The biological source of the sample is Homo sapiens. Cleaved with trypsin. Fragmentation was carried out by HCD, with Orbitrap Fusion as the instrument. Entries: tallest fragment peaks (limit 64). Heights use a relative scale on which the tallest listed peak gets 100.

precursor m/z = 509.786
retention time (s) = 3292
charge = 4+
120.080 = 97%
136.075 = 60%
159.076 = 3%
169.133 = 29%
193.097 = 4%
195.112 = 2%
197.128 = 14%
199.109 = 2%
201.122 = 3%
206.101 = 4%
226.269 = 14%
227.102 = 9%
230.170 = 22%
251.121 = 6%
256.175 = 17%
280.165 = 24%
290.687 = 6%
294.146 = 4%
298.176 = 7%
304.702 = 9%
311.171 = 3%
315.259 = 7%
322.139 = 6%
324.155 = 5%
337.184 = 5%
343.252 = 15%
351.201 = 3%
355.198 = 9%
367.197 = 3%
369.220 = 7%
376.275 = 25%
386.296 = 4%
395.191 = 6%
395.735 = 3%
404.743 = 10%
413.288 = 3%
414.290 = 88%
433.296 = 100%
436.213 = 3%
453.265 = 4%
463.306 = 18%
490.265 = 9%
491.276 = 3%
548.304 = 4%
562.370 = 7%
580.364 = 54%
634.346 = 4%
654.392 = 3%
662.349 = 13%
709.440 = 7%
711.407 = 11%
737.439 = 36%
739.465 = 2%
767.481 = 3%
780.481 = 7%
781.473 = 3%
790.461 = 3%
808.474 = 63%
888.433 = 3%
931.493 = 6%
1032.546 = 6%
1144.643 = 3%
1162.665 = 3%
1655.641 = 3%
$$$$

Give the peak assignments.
{"376.28": "y_1", "433.30": "y_2", "580.36": "y_3", "290.69": "y_3 2+", "711.41": "y_4", "931.49": "y_6", "1032.55": "y_7", "343.25": "b_1", "414.29": "b_2", "737.44": "b_5", "808.47": "b_6", "1162.67": "b_10", "790.46": "b_6-H2O", "1144.64": "b_10-H2O", "315.26": "a_1", "386.30": "a_2", "709.44": "a_5", "780.48": "a_6", "159.08": "internal TG", "169.13": "internal PV-CO", "195.11": "internal PP", "197.13": "internal PV", "199.11": "internal PE-CO", "201.12": "internal VT", "227.10": "internal PE", "280.17": "internal PVT-H2O", "298.18": "internal PVT", "322.14": "internal TGY", "324.16": "internal PPE", "355.20": "internal PVTG", "395.19": "internal APPE", "120.08": "imm. F", "136.08": "imm. Y", "230.17": "tag ion"}

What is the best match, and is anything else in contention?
{"[+229.1629]-IAPPEAPVTGYMFGK[+229.1629]": "firm"}

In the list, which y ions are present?
y1, y2, y3, y4, y6 and y7.

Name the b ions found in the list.
b1, b2, b5, b6 and b10.

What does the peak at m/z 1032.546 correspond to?
m/z 1032.546: y_7, the last 7 residues (TGYMFGK), charge 1+.